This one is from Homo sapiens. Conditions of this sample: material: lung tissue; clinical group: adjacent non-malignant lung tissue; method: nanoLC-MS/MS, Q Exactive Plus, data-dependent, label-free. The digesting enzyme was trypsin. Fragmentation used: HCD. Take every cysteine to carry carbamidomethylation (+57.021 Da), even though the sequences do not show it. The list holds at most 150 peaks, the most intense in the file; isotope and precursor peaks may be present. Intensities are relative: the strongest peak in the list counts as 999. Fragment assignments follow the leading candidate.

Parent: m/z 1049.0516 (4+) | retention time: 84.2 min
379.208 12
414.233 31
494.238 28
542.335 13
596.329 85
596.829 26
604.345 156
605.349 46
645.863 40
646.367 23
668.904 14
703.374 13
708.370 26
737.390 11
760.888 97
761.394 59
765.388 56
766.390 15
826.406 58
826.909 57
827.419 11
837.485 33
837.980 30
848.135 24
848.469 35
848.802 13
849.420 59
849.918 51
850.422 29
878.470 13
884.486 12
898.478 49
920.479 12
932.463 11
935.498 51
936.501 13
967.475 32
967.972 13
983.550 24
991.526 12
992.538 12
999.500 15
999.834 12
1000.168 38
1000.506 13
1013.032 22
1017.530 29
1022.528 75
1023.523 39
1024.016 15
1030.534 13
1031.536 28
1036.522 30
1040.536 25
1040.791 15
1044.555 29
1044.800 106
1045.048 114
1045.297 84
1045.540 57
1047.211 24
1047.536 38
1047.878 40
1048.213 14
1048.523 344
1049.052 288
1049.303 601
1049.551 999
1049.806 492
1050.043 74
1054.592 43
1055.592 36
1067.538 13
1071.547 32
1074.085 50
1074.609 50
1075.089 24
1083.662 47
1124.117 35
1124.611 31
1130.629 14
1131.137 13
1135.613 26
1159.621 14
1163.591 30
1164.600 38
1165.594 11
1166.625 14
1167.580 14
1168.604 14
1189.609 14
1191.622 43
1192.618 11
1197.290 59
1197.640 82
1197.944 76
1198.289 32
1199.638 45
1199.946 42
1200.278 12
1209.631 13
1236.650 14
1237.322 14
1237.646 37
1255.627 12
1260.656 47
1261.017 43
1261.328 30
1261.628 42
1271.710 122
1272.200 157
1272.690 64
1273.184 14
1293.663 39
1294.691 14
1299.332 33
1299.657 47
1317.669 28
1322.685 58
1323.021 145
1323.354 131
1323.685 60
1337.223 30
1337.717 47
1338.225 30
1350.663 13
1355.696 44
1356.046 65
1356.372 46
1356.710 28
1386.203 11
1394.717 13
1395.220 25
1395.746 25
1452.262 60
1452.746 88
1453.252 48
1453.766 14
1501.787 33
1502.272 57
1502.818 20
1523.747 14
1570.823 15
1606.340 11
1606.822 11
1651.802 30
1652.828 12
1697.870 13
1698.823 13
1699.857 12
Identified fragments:
y5+ 604.345
y14++ 837.485
y19++ 1074.085
y20++ +L 1130.629
y23++ +PNA 1271.710
y23+++ 848.135
y24++ +M 1337.223
y25++ +D 1394.717
y26++ +D 1452.262
y27++ +V 1501.787
y28+++ +H 1047.211
y35+++ 1260.656
y37+++ +AD 1322.685
y38+++ +V 1355.696
b4+ 414.233
b9+ 884.486
b10+ +V 983.550
b11+ +A 1054.592
b12++ +H 596.329
b13++ +V 645.863
b14++ +D 703.374
b15++ +D 760.888
b16+ +M 1651.802
b16++ 826.406
b19++ +PNA 967.475
b21++ +LS 1067.538
b34+++ 1197.290
y25-NH3++ 1386.203
precursor-H2O++++ 1044.555
precursor-NH3++++ 1044.800
precursor++++ 1049.052
int. AVAH 379.208
b12++ isotope 596.829
y5+ isotope 605.349
b13++ isotope 646.367
b15++ isotope 761.394
b16++ isotope 826.909
y14++ isotope 837.980
y23+++ isotope 848.469
y23+++ 2nd isotope 848.802
b19++ isotope 967.972
precursor-NH3++++ isotope 1045.048
precursor-NH3++++ 2nd isotope 1045.297
precursor-NH3++++ 3rd isotope 1045.540
precursor++++ isotope 1049.303
precursor++++ 2nd isotope 1049.551
precursor++++ 3rd isotope 1049.806
b11+ isotope 1055.592
y20++ isotope 1131.137
y37+++ isotope 1323.021
y37+++ 2nd isotope 1323.354
y37+++ 3rd isotope 1323.685
y24++ isotope 1337.717
y24++ 2nd isotope 1338.225
y25++ isotope 1395.220
Peptide matches:
- KVADALTNAVAHVDDMPNALSALSDLHAHKLRVDPVNFK	probable
PTMs: none | Error: -1.9 ppm | Matched intensity: 60% | Bonds covered: 16 of 38 | From protein: Hemoglobin subunit alpha (HBA1, P69905) | Species: Homo sapiens | Order taken from the database: A3-D4, A5-A9, P17-A19, A22-D25, L26-D34, P35-K39